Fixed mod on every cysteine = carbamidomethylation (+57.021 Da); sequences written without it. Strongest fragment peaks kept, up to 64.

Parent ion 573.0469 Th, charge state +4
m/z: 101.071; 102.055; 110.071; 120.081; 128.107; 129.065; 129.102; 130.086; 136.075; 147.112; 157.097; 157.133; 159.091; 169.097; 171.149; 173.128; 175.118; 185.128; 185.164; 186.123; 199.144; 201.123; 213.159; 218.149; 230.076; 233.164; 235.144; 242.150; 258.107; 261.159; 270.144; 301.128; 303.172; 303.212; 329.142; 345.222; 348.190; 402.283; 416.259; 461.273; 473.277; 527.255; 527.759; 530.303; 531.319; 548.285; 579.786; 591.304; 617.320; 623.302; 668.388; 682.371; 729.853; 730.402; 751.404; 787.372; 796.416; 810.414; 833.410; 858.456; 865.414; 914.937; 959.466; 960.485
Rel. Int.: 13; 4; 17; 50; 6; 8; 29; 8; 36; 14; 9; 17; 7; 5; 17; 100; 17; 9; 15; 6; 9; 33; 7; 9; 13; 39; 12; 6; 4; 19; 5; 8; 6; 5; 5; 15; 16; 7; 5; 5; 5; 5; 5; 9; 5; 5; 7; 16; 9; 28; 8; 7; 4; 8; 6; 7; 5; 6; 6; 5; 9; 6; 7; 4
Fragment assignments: y1 147.112, y2 303.212, y3 402.283, y4 531.319, y5 668.388, y9 2+ 579.786, y10 2+ 623.302, y12 2+ 729.853, y13 2+ 787.372, y15 2+ 865.414, b2 201.123, b3 348.190, b4 461.273, y1-H2O 129.102, y1-NH3 130.086, y8-NH3 2+ 527.759, y10-CH4SO 2+ 591.304, y15-CH4SO 2+ 833.410, a2 173.128, int(VG) 157.097, int(IV-CO) 185.164, int(IV) 213.159, int(DN) 230.076, int(IF-CO) 233.164, int(IF) 261.159, int(VDN) 329.142, Q immonium 101.071, E immonium 102.055, H immonium 110.071, F immonium 120.081
Candidate: SIFIVGVDNVSSQQM(+15.99)HEVRK, 0.99
Modified residues: oxidation on M15 | Chemical formula: C98H161N29O32S | Monoisotopic mass: 2288.1583 Da | Precursor error: +0.1 ppm | Matched intensity: 63% | Observed mass: 2288.158 Da | Order not fixed by the main ion series: S1-I2, G6-V7, N9-V10, S12-M15

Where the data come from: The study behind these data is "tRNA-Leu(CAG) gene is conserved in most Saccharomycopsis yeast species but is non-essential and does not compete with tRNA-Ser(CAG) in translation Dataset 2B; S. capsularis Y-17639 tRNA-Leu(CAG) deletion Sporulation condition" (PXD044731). The sample comes from Saccharomycopsis capsularis. Sample conditions: strain: NRRL Y-17639; genotype: tRNA-Leu(CAG) deletion; material: cells; treatment: sporulation condition; medium: YM agar; time: 24 days at 25 °C. Digestion: trypsin. MS2 spectra: HCD, acquired on Q Exactive.